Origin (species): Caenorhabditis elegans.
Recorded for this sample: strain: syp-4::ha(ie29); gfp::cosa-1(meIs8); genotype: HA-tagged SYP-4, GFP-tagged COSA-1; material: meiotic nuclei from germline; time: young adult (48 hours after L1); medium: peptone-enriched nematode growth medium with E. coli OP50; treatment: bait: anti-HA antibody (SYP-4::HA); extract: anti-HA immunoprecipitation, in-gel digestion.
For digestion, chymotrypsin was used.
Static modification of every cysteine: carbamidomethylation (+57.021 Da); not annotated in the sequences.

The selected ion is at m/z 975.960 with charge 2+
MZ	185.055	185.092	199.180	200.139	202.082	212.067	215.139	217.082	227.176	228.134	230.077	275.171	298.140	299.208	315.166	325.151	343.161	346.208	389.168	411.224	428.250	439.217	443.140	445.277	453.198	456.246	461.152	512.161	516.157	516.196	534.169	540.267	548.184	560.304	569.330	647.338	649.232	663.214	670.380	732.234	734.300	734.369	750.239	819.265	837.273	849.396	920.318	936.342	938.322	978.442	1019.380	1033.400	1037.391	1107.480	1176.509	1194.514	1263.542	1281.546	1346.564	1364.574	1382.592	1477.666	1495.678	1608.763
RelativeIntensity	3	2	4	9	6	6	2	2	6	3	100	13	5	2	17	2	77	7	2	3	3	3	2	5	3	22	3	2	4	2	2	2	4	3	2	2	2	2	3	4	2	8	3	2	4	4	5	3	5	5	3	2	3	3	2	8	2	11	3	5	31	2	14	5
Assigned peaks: y2 at 275.171 | y3 at 346.208 | y4 at 445.277 | y5 at 560.304 | y6 at 647.338 | y7 at 734.369 | y8 at 849.396 | y9 at 978.442 | y10 at 1107.480 | y11 at 1194.514 | y12 at 1281.546 | y13 at 1382.592 | y14 at 1495.678 | y15 at 1608.763 | b2 at 230.077 | b3 at 343.161 | b4 at 456.246 | b5 at 569.330 | b6 at 670.380 | y4-NH3 at 428.250 | y11-H2O at 1176.509 | y12-H2O at 1263.542 | y13-H2O at 1364.574 | y14-H2O at 1477.666 | b2-H2O at 212.067 | b3-H2O at 325.151 | b4-NH3 at 439.217 | a2 at 202.082 | a3 at 315.166 | int IL-CO at 199.180 | int AK at 200.139 | int IT at 215.139 | int SE at 217.082 | int IL at 227.176 | int NI at 228.134 | int VAK at 299.208 | int SSDV at 389.168 | int SEED at 461.152
Proposed peptide: DNILITSSEEDSSDVAKQ - 99%
Elemental formula: C79H131N21O36 | Matched intensity: 84%